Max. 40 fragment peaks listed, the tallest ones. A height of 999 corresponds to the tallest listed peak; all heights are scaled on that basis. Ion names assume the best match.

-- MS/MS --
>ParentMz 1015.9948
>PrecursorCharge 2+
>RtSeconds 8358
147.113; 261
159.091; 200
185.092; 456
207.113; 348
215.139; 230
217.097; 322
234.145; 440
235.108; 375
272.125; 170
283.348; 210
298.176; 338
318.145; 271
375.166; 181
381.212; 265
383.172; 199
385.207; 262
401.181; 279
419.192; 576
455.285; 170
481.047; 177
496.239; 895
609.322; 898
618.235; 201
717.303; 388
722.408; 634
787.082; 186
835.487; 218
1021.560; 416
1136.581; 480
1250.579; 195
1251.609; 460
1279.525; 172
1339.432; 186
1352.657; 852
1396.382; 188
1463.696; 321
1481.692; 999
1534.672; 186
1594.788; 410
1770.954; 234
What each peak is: 147.11: y1 +K | 234.15: y2 +S | 381.21: y3 +F | 496.24: y4 +D | 609.32: y5 +L | 722.41: y6 +L | 835.49: y7 +I | 1021.56: y9 +GE | 1136.58: y10 +D | 1251.61: y11 +D | 1352.66: y12 +T | 1481.69: y13 +E | 1594.79: y14 +L | 235.11: b2 +FS | 1463.70: y13-H2O | 217.10: b2-H2O | 318.15: b3-H2O | 419.19: b4-H2O | 207.11: a2 | 215.14: internal-TL | 455.29: internal-ILLD
Peptide: FSTTLETDDGEILLDFSK
Confidence: very strong, 99%
Modified residues: none
Elemental formula: C90H139N19O34
Mass error: +0.9 ppm
Matched intensity: 69%
Bonds covered: 14 of 17
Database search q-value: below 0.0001
Protein: Glucose-6-phosphate isomerase (gpia, A0A8C4GXS2)
Location: 39-56
Species: Dicentrarchus labrax
Neutral mass: 2029.975 Da
Order taken from the database: F1-S2, G10-E11

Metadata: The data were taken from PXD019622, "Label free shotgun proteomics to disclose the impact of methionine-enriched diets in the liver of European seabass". The sample was taken from Dicentrarchus labrax. Experimental condition: material: liver; time: 85 days of feeding. The protease here was trypsin. Acquired on Q Exactive.